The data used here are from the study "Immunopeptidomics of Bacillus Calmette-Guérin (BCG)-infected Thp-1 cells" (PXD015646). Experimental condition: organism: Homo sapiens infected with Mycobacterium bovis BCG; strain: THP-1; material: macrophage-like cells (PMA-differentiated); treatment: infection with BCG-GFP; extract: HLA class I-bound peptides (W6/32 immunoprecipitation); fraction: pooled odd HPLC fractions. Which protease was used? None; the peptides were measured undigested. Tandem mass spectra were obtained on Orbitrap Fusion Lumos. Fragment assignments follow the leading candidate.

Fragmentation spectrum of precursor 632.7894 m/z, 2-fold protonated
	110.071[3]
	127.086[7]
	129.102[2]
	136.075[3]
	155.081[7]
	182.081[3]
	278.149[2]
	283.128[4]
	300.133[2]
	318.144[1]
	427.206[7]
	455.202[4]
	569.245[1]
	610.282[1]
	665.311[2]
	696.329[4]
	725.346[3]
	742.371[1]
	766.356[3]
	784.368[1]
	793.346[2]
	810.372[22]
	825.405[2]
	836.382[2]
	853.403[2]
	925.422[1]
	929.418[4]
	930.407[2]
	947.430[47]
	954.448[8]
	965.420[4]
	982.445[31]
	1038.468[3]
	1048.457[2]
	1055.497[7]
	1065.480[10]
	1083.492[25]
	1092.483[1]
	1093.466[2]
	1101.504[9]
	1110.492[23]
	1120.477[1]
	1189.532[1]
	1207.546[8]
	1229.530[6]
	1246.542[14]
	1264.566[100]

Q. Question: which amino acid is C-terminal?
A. That is tyrosine (Y).

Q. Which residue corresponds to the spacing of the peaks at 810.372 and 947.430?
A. The residue matching the gap of 137.058 is histidine (H), residue mass 137.059.

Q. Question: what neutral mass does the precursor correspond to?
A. It is 1263.564 Da, since (m/z − 1.00728) × 2 gives that value.

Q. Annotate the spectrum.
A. 182.081 = y1 +Y | 283.128 = y2 +T | 696.329 = y5 +RQE | 810.372 = y6 +N | 947.430 = y7 +H | 1110.492 = y8 +Y | 1207.546 = y9 +P | 155.081 = b2 +GP | 318.144 = b3 +Y | 455.202 = b4 +H | 569.245 = b5 +N | 725.346 = b6 +R | 853.403 = b7 +Q | 427.206 = b7^2+ | 982.445 = b8 +E | 1083.492 = b9 +T | 793.346 = y6-NH3 | 929.418 = y7-H2O | 930.407 = y7-NH3 | 1092.483 = y8-H2O | 1093.466 = y8-NH3 | 1189.532 = y9-H2O | 300.133 = b3-H2O | 836.382 = b7-NH3 | 965.420 = b8-NH3 | 1065.480 = b9-H2O | 127.086 = a2 | 825.405 = a7 | 954.448 = a8 | 1055.497 = a9 | 1264.566 = precursor | 110.071 = H immonium | 136.075 = Y immonium

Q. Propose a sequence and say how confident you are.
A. GPYHNRQETY
Probability correct: 99%

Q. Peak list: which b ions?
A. b2, b3, b4, b5, b6, b7, b8 and b9.

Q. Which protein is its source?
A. Transmembrane 9 superfamily member 3 (TM9SF3, Q9HD45, Homo sapiens), residues 49 to 58.

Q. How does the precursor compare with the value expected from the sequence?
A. m/z calculated: 632.7889. Resulting error: +0.8 ppm.

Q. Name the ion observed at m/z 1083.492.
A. m/z 1083.492 = b9; the first 9 residues (GPYHNRQET), charge 1+.